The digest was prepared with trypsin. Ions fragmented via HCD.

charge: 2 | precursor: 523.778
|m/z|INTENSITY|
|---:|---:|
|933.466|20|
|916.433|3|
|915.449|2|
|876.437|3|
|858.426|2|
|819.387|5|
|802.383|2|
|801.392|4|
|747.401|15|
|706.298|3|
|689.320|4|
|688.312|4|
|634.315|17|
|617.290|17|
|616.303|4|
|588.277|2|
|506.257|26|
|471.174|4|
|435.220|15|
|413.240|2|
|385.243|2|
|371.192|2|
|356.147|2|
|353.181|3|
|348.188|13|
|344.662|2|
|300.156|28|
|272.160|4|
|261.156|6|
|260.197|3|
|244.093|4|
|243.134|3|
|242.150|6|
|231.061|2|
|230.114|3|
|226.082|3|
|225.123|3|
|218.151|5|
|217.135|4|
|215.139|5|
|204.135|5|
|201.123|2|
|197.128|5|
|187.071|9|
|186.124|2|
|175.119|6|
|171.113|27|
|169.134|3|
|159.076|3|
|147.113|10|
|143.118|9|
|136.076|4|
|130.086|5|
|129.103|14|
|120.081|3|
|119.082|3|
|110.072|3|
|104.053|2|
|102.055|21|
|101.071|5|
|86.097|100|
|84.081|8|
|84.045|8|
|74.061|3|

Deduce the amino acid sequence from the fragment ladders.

Neutral precursor mass: 1045.541 Da, from m/z 523.778 at charge 2+.

y-ion ladder, read starting at the C-terminus, from H2O plus a proton (19.018):
y1 147.113: +128.095 = K
y2 204.135: +57.022 = G
y3 261.156: +57.021 = G
y4 348.188: +87.032 = S
y5 435.220: +87.032 = S
y6 506.257: +71.037 = A
y7 634.315: +128.058 = Q
y8 747.401: +113.086 = L/I
y9 876.437: +129.036 = E
y10 933.466: +57.029 = G
Step from the final y ion to the whole peptide (MH+): 113.08 = L/I

Here is the b series, read from the N-terminus and starting from a proton (1.007):
b2 171.113: +170.106 = a mass that would fit A + V, or G + L/I
b3 300.156: +129.043 = E
b4 413.240: +113.084 = L/I

Sequence matched: LGELQASSGGK (theoretical mass 1045.540 Da). Telling L from I takes more than these masses.

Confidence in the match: 0.99
Peak identities: {"84.045": "imm. E-H2O", "84.081": "imm. K-NH3", "86.097": "imm. L/I", "101.071": "imm. Q", "102.055": "imm. E", "129.103": "y1-H2O", "130.086": "y1-NH3", "143.118": "a2", "147.113": "y1", "159.076": "int. AS", "171.113": "b2", "186.124": "y2-H2O", "187.071": "int. GE", "204.135": "y2", "215.139": "int. EL-CO", "225.123": "int. EL-H2O", "242.150": "int. LQ", "243.134": "int. EL", "261.156": "y3", "272.160": "a3", "300.156": "b3", "348.188": "y4", "353.181": "int. ELQ-H2O", "371.192": "int. ELQ", "385.243": "a4", "413.240": "b4", "435.220": "y5", "506.257": "y6", "616.303": "y7-H2O", "617.290": "y7-NH3", "634.315": "y7", "747.401": "y8", "858.426": "y9-H2O", "876.437": "y9", "915.449": "y10-H2O", "916.433": "y10-NH3", "933.466": "y10"}